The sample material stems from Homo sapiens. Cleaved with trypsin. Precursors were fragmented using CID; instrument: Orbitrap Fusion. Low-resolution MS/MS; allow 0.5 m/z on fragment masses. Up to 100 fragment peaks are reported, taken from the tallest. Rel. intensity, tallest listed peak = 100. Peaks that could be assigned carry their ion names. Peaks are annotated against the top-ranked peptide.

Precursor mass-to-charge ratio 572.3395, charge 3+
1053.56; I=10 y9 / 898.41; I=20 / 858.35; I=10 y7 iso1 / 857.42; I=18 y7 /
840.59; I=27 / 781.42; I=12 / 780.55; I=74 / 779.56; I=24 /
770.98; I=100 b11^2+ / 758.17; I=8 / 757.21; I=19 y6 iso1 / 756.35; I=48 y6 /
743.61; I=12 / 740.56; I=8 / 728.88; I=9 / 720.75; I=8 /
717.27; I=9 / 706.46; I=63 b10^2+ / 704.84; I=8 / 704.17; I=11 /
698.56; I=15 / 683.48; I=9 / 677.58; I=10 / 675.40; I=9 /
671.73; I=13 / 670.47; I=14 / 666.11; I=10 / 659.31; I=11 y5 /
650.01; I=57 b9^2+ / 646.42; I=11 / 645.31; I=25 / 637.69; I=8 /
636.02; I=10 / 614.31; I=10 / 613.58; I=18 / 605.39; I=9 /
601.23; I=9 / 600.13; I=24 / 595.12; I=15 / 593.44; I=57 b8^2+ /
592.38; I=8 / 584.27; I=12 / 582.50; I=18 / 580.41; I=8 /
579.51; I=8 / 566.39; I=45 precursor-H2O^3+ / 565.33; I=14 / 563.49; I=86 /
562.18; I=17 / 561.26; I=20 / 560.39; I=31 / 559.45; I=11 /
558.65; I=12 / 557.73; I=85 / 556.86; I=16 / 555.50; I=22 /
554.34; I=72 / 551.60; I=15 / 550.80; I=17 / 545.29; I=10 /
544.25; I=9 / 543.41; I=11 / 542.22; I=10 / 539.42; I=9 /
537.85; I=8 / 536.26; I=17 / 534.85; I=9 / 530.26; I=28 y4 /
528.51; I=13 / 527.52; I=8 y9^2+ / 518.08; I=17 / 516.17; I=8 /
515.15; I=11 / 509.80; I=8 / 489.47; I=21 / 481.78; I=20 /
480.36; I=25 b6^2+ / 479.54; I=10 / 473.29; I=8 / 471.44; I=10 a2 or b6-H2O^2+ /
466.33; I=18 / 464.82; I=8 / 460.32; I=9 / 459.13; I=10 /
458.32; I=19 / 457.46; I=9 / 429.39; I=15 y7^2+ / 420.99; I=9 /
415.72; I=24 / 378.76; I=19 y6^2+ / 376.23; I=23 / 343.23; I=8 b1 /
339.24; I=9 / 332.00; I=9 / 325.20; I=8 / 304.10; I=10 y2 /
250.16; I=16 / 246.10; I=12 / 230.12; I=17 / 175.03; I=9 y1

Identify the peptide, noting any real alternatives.
#1 [+229.1629]-LRYPVTPELLER: 99%

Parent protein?
1-phosphatidylinositol 4,5-bisphosphate phosphodiesterase gamma-2 (PLCG2, P16885), residues 731 to 742.

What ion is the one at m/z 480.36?
The ion at m/z 480.36 is b6^2+, corresponding to the first 6 residues (LRYPVT), charge 2+.